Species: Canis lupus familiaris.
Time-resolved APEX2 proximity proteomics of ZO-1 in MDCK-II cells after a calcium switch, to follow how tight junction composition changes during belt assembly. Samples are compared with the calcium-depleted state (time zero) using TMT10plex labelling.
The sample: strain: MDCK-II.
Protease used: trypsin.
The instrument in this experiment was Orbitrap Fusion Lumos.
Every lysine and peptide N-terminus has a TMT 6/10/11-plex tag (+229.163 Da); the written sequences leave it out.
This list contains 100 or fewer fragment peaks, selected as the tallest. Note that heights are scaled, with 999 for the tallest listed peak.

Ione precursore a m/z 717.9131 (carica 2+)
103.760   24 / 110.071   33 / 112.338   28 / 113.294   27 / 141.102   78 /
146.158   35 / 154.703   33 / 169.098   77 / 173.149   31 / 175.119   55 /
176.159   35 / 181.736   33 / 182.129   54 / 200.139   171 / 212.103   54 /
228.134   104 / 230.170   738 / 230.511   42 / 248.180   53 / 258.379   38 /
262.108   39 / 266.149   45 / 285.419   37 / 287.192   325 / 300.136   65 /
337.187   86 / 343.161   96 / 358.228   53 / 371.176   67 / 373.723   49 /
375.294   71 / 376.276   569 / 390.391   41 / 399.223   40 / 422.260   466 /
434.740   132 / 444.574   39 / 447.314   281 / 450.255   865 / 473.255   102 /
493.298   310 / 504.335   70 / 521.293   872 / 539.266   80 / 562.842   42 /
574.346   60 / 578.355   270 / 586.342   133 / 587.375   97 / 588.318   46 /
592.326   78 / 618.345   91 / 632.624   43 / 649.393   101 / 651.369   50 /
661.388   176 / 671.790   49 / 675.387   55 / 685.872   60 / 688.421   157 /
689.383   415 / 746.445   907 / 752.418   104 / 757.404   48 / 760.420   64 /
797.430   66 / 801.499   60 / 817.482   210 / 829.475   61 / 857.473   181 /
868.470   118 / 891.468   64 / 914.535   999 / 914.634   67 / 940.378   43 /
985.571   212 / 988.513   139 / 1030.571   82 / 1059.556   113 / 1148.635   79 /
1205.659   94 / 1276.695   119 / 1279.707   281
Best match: GYAPAPAMAK
Est. probability: 99%
Modifications: only the fixed ones | Molecular formula: C60[13C]8H109N13[15N]2O16S | Theoretical neutral mass: 1433.8107 Da | Mass error: +0.7 ppm | Explained intensity: 69% | Bond coverage: 9 of 9 | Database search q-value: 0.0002 | Neutral mass: 1433.812 Da | Residues whose order the peaks leave open: none
Fragment annotation:
141.10	AP-CO internal
169.10	AP internal
230.17	whole tag
266.15	PAP internal
287.19	b(1)
300.14	PAM internal
337.19	APAP internal
371.18	APAM internal
373.72	y(5) 2+
376.28	y(1)
422.26	a(2)
447.31	y(2)
450.26	b(2)
521.29	b(3)
539.27	PAPAMA internal
578.36	y(3)
618.35	b(4)
649.39	y(4)
661.39	a(5)
689.38	b(5)
746.45	y(5)
817.48	y(6)
829.48	a(7)
857.47	b(7)
914.54	y(7)
985.57	y(8)
988.51	b(8)
1059.56	b(9)
1148.64	y(9)